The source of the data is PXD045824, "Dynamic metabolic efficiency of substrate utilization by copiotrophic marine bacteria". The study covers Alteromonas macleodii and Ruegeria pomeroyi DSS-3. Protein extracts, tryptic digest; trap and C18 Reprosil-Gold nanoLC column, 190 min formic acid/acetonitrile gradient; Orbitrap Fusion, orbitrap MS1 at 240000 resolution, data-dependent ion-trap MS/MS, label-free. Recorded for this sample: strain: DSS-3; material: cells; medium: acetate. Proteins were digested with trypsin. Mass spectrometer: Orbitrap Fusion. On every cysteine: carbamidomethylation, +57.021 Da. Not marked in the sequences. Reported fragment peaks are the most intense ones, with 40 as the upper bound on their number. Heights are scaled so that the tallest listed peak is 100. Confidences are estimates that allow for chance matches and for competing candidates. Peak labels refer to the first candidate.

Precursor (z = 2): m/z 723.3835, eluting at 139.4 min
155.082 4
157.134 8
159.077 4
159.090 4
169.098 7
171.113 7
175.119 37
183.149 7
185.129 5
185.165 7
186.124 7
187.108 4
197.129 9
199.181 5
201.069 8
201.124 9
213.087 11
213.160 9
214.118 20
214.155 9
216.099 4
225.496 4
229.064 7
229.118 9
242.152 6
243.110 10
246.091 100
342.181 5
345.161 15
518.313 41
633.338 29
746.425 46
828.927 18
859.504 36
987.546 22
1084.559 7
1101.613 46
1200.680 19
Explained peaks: y1+ at 175.12, internal VI-CO at 185.17, internal NV-CO at 186.12, internal ID-CO at 201.12, internal VI at 213.16, internal NV at 214.12, internal QL-CO at 214.16, b2-NH3+ at 229.06, internal ID at 229.12, internal QL at 242.15, internal NQ at 243.11, b2+ at 246.09, internal VNQ at 342.18, b3+ at 345.16, y4+ at 518.31, y5+ at 633.34, y6+ at 746.43, y7+ at 859.50, y9+ at 1101.61, y10+ at 1200.68
Candidates:
1. MNVNQLIDMVIR | fairly high
Molecular formula: C61H108N18O18S2
Theoretical neutral mass: 1444.7530 Da
Explained intensity: 77%
Bonds covered: 7 of 11
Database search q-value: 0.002
Source protein: Uncharacterized protein (SPO2499, Q5LQJ1)
Residues: 1-12
Protein's organism: Ruegeria pomeroyi
Observed mass: 1444.752 Da